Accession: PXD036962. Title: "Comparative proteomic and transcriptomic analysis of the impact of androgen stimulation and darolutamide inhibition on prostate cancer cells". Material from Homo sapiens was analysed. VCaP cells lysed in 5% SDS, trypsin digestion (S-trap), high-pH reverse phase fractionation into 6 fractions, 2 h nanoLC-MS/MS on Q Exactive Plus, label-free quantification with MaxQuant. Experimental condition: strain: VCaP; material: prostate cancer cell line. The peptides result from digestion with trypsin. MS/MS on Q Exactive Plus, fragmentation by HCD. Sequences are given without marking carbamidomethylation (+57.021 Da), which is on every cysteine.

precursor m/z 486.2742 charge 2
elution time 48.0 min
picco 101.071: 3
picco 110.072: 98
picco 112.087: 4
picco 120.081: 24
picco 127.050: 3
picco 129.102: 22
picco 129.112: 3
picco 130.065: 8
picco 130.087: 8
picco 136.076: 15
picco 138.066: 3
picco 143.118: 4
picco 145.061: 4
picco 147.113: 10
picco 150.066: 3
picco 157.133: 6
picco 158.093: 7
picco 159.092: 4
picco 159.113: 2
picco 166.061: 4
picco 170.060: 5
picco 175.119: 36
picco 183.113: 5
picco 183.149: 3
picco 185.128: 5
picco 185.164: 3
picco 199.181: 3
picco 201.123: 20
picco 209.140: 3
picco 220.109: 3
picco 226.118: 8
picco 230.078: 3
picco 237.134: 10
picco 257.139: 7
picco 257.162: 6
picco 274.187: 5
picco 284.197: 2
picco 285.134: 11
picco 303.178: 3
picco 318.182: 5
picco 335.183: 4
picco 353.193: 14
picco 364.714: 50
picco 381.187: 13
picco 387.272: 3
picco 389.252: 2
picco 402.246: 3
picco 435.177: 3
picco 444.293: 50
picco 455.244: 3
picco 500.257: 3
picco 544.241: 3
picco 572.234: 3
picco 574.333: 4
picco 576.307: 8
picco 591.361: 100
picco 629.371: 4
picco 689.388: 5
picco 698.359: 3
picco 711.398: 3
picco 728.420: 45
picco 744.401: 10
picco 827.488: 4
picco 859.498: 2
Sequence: GSVHFGLVR (0.99)
Mods: none
Formula: C44H70N14O11
Calculated monoisotopic mass: 970.5348 Da
Matched intensity: 72%
Bonds covered: 7 of 8
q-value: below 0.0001
From protein: (E3-independent) E2 ubiquitin-conjugating enzyme (UBE2O, Q9C0C9)
Residues: 72-80
Measured neutral mass: 970.534 Da
Fragment assignments:
picco 101.071: 3 "n/a"
picco 110.072: 98 "H immonium"
picco 112.087: 4 "R-NH3 immonium"
picco 120.081: 24 "F immonium"
picco 127.050: 3 "b2-H2O"
picco 129.102: 22 "n/a"
picco 129.112: 3 "n/a"
picco 130.065: 8 "n/a"
picco 130.087: 8 "n/a"
picco 136.076: 15 "n/a"
picco 138.066: 3 "n/a"
picco 143.118: 4 "n/a"
picco 145.061: 4 "b2"
picco 147.113: 10 "n/a"
picco 150.066: 3 "n/a"
picco 157.133: 6 "n/a"
picco 158.093: 7 "y1-NH3"
picco 159.092: 4 "n/a"
picco 159.113: 2 "n/a"
picco 166.061: 4 "n/a"
picco 170.060: 5 "n/a"
picco 175.119: 36 "y1"
picco 183.113: 5 "n/a"
picco 183.149: 3 "n/a"
picco 185.128: 5 "n/a"
picco 185.164: 3 "n/a"
picco 199.181: 3 "n/a"
picco 201.123: 20 "n/a"
picco 209.140: 3 "internal VH-CO"
picco 220.109: 3 "n/a"
picco 226.118: 8 "b3-H2O"
picco 230.078: 3 "n/a"
picco 237.134: 10 "internal VH"
picco 257.139: 7 "internal HF-CO"
picco 257.162: 6 "y2-NH3"
picco 274.187: 5 "y2"
picco 284.197: 2 "n/a"
picco 285.134: 11 "internal HF"
picco 303.178: 3 "n/a"
picco 318.182: 5 "internal FGL"
picco 335.183: 4 "n/a"
picco 353.193: 14 "a4"
picco 364.714: 50 "y6^2"
picco 381.187: 13 "b4"
picco 387.272: 3 "y3"
picco 389.252: 2 "n/a"
picco 402.246: 3 "n/a"
picco 435.177: 3 "n/a"
picco 444.293: 50 "y4"
picco 455.244: 3 "n/a"
picco 500.257: 3 "n/a"
picco 544.241: 3 "n/a"
picco 572.234: 3 "n/a"
picco 574.333: 4 "y5-NH3"
picco 576.307: 8 "n/a"
picco 591.361: 100 "y5"
picco 629.371: 4 "n/a"
picco 689.388: 5 "n/a"
picco 698.359: 3 "b7"
picco 711.398: 3 "y6-NH3"
picco 728.420: 45 "y6"
picco 744.401: 10 "n/a"
picco 827.488: 4 "y7"
picco 859.498: 2 "n/a"